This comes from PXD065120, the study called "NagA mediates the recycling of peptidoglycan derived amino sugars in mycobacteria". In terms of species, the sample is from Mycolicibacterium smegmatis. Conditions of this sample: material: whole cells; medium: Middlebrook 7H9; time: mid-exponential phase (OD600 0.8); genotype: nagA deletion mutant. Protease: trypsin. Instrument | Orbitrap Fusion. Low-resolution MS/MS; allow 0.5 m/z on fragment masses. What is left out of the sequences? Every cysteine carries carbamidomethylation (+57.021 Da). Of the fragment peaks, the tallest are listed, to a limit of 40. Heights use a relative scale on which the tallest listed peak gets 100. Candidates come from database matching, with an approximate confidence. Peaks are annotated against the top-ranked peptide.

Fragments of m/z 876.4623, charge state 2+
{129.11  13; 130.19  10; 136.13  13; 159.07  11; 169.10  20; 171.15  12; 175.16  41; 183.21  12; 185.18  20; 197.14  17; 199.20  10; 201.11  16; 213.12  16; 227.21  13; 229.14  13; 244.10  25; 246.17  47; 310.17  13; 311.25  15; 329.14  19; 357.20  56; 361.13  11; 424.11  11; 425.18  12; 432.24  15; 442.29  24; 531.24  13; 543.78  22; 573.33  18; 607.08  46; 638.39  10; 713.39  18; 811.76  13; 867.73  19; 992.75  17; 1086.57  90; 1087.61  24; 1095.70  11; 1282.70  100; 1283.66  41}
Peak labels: [(175.16, "y1"), (246.17, "y2"), (361.13, "y3"), (573.33, "y5"), (1086.57, "y10"), (543.78, "y10++"), (1282.70, "y12"), (171.15, "b2"), (357.20, "b4"), (229.14, "y2-NH3"), (329.14, "a4"), (442.29, "a5"), (638.39, "a7"), (867.73, "precursor-H2O++"), (1087.61, "y10 isotope"), (1283.66, "y12 isotope")]
Putative IDs:
1) IGADLPVPETADVIDAR (confidence 0.99)
Molecular formula: C76H126N20O27
Calculated monoisotopic mass: 1750.9101 Da
Precursor error: -0.0 ppm
Explained intensity: 59%
Cleavages seen: 8 of 16
Measured neutral mass: 1750.910 Da
Stretches of unproven order: I1-G2, A3-D4, P6-V7, P8-D12, V13-I14